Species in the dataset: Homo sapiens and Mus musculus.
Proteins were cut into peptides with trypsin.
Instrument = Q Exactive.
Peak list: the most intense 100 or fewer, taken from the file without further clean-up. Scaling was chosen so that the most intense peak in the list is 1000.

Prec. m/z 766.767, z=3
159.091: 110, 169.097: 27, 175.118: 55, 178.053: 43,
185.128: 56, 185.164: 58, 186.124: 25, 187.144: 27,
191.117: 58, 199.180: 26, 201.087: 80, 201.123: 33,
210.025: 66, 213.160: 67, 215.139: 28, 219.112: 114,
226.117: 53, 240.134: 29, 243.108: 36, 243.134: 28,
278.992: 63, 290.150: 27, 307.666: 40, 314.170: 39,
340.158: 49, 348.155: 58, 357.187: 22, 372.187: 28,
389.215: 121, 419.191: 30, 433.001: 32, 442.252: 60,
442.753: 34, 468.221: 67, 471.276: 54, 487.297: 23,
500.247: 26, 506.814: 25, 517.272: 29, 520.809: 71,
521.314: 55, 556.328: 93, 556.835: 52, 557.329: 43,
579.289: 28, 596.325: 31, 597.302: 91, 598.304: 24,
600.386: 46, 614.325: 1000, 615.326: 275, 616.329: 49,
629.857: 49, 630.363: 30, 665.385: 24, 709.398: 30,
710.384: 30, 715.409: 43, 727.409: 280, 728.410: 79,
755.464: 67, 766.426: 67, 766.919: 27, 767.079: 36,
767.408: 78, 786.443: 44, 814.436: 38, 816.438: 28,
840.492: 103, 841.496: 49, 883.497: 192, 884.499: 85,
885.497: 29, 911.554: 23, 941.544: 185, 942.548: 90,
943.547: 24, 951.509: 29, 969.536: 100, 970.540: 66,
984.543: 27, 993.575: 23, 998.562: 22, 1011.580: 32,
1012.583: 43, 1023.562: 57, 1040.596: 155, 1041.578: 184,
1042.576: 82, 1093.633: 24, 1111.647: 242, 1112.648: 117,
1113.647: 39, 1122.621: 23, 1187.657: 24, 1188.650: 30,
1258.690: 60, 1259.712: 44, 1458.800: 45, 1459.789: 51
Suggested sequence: LALKTIDWVAFAEIIPQNQK (prob. 99%)
Chemical formula: C108H172N26O29 | Intensity explained: 66% | Bond coverage: 12 of 19 | Measured neutral mass: 2297.279 Da | Order taken from the database: L1-A2, L3-D7, N18-K20
Interpreted peaks: y3 +NQK (389.215), y4 +Q (517.272), y5 +P (614.325), y5++ (307.666), y6 +I (727.409), y7 +I (840.492), y8 +E (969.536), y11 +AFA (1258.690), b2 +LA (185.128), b7 (755.464), b8 +W (941.544), b8++ (471.276), b9++ +V (520.809), b10 +A (1111.647), b10++ (556.328), b11++ +F (629.857), b12++ +A (665.385), b13 +E (1458.800), b14++ +I (786.443), y3-NH3 (372.187), y4-NH3 (500.247), y5-NH3 (597.302), y6-NH3 (710.384), b10-H2O (1093.633), internal TI-CO (187.144), internal AF-CO (191.117), internal AE (201.087), internal TI (215.139), internal AF (219.112), internal PQ (226.117), internal QN (243.108), internal EI (243.134), internal AFA (290.150), internal AEI (314.170), internal FAE (348.155), internal AFAE (419.191), internal PQNQ (468.221), immonium W (159.091), b9++ iso1 (521.314), b10++ iso1 (556.835), y5-NH3 iso1 (598.304), y5 iso1 (615.326), y5 iso2 (616.329), b11++ iso1 (630.363), y6 iso1 (728.410), y7 iso1 (841.496), b8 iso1 (942.548), b8 iso2 (943.547), y8 iso1 (970.540), b10 iso1 (1112.648), b10 iso2 (1113.647)